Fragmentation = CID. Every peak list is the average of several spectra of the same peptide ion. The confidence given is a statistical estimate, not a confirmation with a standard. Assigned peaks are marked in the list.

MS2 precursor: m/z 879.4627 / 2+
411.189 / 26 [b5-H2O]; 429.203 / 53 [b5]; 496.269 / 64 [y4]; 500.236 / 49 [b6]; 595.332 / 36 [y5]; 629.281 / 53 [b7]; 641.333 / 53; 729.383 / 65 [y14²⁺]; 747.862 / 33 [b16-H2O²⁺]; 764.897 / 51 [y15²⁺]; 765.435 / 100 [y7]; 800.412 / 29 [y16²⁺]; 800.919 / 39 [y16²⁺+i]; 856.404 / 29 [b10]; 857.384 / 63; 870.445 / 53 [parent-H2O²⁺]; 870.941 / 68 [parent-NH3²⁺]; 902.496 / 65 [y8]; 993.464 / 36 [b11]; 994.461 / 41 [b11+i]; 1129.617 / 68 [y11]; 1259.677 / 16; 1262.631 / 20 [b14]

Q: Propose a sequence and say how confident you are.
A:
* TGAAQAEGGIHGLVSYVK | 0.99

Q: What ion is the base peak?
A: Peak at m/z 765.435, assigned y7: the last 7 residues (GLVSYVK), charge 1+.